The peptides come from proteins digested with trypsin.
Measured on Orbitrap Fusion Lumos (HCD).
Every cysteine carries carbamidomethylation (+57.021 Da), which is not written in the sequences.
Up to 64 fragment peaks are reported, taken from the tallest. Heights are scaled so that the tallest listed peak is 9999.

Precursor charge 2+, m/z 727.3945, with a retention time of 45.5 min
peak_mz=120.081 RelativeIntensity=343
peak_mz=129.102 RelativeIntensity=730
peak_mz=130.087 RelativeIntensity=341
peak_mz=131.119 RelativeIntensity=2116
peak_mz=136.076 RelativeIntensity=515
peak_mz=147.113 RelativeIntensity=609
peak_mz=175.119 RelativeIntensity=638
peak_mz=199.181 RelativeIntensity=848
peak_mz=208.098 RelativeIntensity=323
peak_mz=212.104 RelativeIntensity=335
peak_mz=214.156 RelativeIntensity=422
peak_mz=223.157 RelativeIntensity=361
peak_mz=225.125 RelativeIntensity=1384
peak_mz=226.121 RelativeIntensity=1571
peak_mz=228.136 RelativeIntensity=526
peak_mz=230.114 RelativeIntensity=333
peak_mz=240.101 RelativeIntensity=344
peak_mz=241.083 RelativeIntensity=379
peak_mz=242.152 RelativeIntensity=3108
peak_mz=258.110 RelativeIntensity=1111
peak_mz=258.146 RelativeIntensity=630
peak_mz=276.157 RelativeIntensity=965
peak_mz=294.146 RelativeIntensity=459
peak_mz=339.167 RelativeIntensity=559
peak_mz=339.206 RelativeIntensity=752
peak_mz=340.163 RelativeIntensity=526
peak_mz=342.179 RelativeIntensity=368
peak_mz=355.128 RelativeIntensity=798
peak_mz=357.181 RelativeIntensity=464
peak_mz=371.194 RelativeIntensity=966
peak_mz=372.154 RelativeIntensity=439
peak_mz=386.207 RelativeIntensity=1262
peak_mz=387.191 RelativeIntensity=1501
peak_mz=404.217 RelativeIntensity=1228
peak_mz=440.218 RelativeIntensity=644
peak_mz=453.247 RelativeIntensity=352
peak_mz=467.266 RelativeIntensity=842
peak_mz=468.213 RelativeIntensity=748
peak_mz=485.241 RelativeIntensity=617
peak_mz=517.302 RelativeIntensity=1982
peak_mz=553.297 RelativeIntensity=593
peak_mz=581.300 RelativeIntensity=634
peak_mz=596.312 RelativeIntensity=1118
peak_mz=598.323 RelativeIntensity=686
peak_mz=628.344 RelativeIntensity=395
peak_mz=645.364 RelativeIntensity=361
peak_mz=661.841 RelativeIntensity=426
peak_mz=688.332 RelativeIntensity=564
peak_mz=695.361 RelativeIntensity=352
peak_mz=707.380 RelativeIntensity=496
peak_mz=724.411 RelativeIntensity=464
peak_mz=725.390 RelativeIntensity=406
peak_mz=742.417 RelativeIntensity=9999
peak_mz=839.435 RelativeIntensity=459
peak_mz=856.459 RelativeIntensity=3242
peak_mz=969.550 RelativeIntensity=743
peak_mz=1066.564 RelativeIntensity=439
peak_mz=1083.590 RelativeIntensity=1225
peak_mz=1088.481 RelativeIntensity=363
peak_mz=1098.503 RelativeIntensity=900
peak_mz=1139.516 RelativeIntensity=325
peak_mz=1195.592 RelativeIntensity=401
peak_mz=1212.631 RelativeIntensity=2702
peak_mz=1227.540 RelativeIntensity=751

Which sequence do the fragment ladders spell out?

Precursor m/z = 727.3945, charge = 2+, neutral mass = 1452.774 Da.

y ladder as read from the C-terminus, with water plus a proton (19.018) as the base:
y1 147.113: +128.095 = K
y2 276.157: +129.044 = E
y3 404.217: +128.060 = Q
y4 517.302: +113.085 = L/I
y5 645.364: +128.062 = Q
y6 742.417: +97.053 = P
y7 856.459: +114.042 = N
y8 969.550: +113.091 = L/I
y9 1083.590: +114.040 = N
y10 1212.631: +129.041 = E
How far from the last y ion to MH+? 241.15 = possibly L/I + Q (order not shown)

b series, N-terminal end first, starting from the mass of a proton (1.007):
b2 242.152: +241.145 = possibly L/I + Q (order not shown)
b3 371.194: +129.042 = E
b4 485.241: +114.047 = N
b5 598.323: +113.082 = L/I

The steps fix (241.145 Da)ENLNPQLQEK, where a mass stands for residues that they leave open. Each L may be isoleucine.

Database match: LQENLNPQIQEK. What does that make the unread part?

Gap 241.145 -> LQ (241.143)
Whole peptide: calculated 1452.757 Da, measured 1452.774.

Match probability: 99%
What each peak is: 147.113 is y1+, 276.157 is y2+, 404.217 is y3+, 517.302 is y4+, 645.364 is y5+, 742.417 is y6+, 856.459 is y7+, 969.550 is y8+, 1083.590 is y9+, 1212.631 is y10+, 242.152 is b2+, 371.194 is b3+, 485.241 is b4+, 598.323 is b5+, 129.102 is y1-H2O+, 130.087 is y1-NH3+, 258.146 is y2-H2O+, 386.207 is y3-H2O+, 387.191 is y3-NH3+, 724.411 is y6-H2O+, 725.390 is y6-NH3+, 839.435 is y7-NH3+, 1066.564 is y9-NH3+, 1195.592 is y10-NH3+, 661.841 is y11-H2O++, 225.125 is b2-NH3+, 468.213 is b4-NH3+, 581.300 is b5-NH3+, 214.156 is a2+, 212.104 is NP internal, 226.121 is PQ internal, 228.136 is NL internal, 230.114 is QE-CO internal, 240.101 is QE-H2O internal, 258.110 is QE internal, 339.167 is ENL-H2O internal, 339.206 is PQI internal, 340.163 is NPQ internal, 342.179 is NLN internal, 357.181 is ENL internal, 372.154 is QEN internal, 453.247 is LNPQ internal, 467.266 is PQIQ internal, 596.312 is PQIQE internal